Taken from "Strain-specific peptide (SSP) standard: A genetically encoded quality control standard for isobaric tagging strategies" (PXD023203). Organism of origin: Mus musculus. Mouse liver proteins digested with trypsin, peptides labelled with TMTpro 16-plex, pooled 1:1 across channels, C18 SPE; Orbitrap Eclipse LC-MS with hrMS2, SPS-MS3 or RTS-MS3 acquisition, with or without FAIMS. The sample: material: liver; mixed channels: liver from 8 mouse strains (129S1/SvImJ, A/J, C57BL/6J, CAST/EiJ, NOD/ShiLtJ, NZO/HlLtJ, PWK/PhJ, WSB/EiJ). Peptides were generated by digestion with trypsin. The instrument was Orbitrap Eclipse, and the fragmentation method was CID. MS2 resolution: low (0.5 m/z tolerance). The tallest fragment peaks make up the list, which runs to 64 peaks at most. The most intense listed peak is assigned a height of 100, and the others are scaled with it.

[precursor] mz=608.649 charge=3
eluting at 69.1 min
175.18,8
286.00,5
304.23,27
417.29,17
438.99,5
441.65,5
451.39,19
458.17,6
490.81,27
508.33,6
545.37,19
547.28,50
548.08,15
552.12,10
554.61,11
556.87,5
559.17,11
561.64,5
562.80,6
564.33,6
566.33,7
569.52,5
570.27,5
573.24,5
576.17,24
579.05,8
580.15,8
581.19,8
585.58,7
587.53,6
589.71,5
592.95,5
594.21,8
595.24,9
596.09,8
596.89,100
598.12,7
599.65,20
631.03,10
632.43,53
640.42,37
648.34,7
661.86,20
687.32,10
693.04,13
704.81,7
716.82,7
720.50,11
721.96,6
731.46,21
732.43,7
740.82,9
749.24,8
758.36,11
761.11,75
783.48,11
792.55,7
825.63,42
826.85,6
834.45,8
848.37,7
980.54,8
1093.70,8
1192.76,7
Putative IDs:
- (+304.21)-ENSSEELVSQLER 99%
Mods: a TMTpro tag on the N-terminus
Theoretical neutral mass: 1822.9233 Da
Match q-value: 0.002
Species: Mus musculus
Neutral mass: 1822.925 Da
Assigned peaks: 175.18 (y1 +R) | 304.23 (y2 +E) | 417.29 (y3 +L) | 545.37 (y4 +Q) | 632.43 (y5 +S) | 731.46 (y6 +V) | 552.12 (y9 2+ +EEL) | 595.24 (y10 2+ +S) | 980.54 (b6) | 490.81 (b6 2+) | 1093.70 (b7 +L) | 547.28 (b7 2+) | 1192.76 (b8 +V) | 596.89 (b8 2+) | 640.42 (b9 2+ +S) | 761.11 (b11 2+ +QL) | 825.63 (b12 2+ +E) | 834.45 (b5-NH3) | 732.43 (y6 M+1)